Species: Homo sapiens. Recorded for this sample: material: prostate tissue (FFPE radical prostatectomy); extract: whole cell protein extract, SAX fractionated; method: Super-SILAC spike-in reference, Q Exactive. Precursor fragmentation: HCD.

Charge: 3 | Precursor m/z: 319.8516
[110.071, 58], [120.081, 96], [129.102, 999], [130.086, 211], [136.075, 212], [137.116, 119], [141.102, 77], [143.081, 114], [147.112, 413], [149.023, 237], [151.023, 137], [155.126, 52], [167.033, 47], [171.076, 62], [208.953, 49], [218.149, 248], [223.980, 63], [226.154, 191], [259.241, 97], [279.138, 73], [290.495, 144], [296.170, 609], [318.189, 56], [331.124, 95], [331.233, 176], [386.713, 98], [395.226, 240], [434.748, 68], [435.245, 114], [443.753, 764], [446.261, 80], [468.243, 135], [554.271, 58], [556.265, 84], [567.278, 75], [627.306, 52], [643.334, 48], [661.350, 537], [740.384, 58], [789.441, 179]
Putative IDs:
  APKSQDLAK (99%)
Modified residues: none
Intensity explained: 71%
From protein: Keratin, type I cytoskeletal 18 (KRT18, P05783)
Position in protein: 239-247
Taxon: Homo sapiens
Measured neutral mass: 956.533 Da
Explained peaks:
ion	m/z
y1-H2O	129.102
y1-NH3	130.086
a2	141.102
y1	147.112
y2	218.149
internal-PK	226.154
y8+++	296.170
internal-SQD	331.124
y3	331.233
y7-NH3++	386.713
y7++	395.226
y8-H2O++	434.748
y8++	443.753
y4	446.261
b6	627.306
y6-H2O	643.334
y6	661.350
b7	740.384
y7	789.441